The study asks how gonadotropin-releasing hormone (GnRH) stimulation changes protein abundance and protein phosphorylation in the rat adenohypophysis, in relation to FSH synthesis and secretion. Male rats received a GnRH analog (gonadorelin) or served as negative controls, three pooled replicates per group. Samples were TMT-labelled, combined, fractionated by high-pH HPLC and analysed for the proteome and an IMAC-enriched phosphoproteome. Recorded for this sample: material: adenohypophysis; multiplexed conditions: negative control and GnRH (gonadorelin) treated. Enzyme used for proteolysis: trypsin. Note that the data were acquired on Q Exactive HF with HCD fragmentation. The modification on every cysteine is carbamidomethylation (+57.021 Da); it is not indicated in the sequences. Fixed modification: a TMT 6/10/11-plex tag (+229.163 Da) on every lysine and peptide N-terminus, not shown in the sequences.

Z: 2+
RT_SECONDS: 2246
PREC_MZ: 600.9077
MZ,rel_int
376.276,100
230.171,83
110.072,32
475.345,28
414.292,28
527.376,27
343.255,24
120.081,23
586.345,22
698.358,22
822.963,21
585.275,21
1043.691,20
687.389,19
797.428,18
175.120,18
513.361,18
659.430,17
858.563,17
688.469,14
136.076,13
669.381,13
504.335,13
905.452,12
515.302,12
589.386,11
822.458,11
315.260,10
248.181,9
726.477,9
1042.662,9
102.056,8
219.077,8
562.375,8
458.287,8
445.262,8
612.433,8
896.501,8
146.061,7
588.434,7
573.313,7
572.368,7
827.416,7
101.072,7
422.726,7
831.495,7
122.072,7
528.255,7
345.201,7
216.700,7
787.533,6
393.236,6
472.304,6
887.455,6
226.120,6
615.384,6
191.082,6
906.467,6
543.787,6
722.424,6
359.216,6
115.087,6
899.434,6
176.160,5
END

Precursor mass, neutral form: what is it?
Applying (m/z − 1.00728) × 2 yields 1199.801 Da.

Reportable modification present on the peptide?
No reportable modification.

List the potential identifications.
LAVVNVK (secure, 98%)

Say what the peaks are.
230.171: whole tag, 315.260: a1, 343.255: b1, 376.276: y1, 414.292: b2, 475.345: y2, 513.361: b3, 572.368: y3-NH3, 589.386: y3, 612.433: b4, 726.477: b5, 787.533: y5, 858.563: y6